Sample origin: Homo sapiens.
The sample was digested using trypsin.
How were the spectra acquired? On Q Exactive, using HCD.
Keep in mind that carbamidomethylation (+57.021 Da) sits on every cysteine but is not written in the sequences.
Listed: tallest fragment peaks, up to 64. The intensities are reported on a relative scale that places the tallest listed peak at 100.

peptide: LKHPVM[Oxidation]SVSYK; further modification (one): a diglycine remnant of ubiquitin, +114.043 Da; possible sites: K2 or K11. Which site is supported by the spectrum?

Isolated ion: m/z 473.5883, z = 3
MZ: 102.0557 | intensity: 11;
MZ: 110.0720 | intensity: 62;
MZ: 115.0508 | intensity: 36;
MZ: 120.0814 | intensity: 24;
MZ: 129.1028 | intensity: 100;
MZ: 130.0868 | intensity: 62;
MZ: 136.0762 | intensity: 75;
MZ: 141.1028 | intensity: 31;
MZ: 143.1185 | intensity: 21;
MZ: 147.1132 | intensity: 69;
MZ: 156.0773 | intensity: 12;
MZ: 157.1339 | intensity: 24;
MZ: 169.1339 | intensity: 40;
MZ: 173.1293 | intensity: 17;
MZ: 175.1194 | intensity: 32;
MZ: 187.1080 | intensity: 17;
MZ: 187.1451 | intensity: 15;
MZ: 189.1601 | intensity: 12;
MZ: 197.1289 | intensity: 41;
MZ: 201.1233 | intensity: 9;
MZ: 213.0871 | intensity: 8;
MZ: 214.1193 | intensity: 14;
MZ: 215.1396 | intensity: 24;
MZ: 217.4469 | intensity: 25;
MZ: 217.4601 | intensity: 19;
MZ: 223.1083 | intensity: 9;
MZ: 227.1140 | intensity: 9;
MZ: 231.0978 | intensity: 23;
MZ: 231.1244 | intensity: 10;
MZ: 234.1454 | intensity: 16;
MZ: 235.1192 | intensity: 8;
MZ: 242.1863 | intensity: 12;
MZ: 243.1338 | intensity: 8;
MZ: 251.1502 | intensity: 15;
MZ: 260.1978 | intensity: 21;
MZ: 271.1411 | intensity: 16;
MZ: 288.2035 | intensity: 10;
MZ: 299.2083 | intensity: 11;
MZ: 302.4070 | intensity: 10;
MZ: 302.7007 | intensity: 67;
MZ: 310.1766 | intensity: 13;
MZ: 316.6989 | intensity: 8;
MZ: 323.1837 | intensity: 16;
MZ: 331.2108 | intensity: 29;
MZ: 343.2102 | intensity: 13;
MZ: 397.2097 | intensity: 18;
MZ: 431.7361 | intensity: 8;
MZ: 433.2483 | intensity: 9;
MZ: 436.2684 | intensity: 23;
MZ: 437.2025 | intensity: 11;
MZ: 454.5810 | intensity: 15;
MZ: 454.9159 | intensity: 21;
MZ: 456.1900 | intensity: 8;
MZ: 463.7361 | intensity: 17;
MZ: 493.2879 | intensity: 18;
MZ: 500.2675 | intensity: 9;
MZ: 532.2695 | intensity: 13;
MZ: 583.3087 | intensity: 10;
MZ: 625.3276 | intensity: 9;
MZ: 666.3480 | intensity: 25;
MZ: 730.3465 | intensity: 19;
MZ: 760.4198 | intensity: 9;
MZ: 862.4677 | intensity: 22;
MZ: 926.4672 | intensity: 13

Compatible with y1 at 147.1132, y3 at 397.2097 and y6 at 730.3465: K2. Not compatible: K11. The modification sits at K2, so the peptide is LK[GG]HPVM[Oxidation]SVSYK.

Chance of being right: 99%
Interpreted peaks: 110.0720 is Imm-H, 129.1028 is y1-H2O, 130.0868 is y1-NH3, 136.0762 is Imm-Y, 147.1132 is y1, 310.1766 is y2, 397.2097 is y3, 431.7361 is y8-CH4SO^2, 437.2025 is int. SVSY, 463.7361 is y8^2, 493.2879 is b3, 500.2675 is y9-CH4SO^2, 532.2695 is y9^2, 583.3087 is y5, 666.3480 is y6-CH4SO, 730.3465 is y6, 862.4677 is y8-CH4SO, 926.4672 is y8